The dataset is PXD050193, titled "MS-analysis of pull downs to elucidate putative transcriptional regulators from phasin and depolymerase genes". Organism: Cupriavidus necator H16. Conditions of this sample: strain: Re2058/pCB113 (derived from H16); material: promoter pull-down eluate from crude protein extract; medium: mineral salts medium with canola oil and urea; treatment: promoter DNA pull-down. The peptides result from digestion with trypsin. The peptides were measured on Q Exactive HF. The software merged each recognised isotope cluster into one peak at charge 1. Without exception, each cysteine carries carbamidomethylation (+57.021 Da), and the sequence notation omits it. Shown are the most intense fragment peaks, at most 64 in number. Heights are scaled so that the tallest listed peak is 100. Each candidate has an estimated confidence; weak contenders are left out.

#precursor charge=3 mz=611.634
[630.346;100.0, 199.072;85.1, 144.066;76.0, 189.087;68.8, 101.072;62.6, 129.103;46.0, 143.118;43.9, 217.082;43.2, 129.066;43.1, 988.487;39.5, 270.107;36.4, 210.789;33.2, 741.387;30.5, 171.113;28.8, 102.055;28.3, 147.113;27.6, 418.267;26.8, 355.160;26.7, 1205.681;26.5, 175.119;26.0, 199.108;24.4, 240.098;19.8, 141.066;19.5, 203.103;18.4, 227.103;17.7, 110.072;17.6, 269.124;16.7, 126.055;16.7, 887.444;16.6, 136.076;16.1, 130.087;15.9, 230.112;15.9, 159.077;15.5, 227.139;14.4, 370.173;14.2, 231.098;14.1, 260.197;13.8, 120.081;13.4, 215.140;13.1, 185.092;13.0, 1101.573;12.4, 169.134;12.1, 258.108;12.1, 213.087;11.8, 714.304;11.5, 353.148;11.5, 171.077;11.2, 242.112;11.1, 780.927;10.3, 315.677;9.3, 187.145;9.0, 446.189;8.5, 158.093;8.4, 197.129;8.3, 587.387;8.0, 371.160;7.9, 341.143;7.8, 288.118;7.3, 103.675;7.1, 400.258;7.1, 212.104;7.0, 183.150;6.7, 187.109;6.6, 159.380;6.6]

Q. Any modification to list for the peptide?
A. No, none to report.

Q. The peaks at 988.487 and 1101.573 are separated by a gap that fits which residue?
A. Difference 113.086, in line with leucine or isoleucine (L/I) (residue mass 113.084).

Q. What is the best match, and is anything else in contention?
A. DTAGTGTQITEQPDGTLK (99%)

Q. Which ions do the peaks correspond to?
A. 147.113 = y1, 260.197 = y2, 418.267 = y4, 630.346 = y6, 315.677 = y6 2+, 887.444 = y8, 988.487 = y9, 1101.573 = y10, 217.082 = b2, 288.118 = b3, 446.189 = b5, 129.103 = y1-H2O, 130.087 = y1-NH3, 400.258 = y4-H2O, 199.072 = b2-H2O, 270.107 = b3-H2O, 714.304 = b8-H2O, 189.087 = a2, 212.104 = TAG-H2O internal, 230.112 = TAG internal, 341.143 = QPD internal, 355.160 = EQP internal, 101.072 = imm Q, 102.055 = imm E

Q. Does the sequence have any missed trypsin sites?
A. It has none.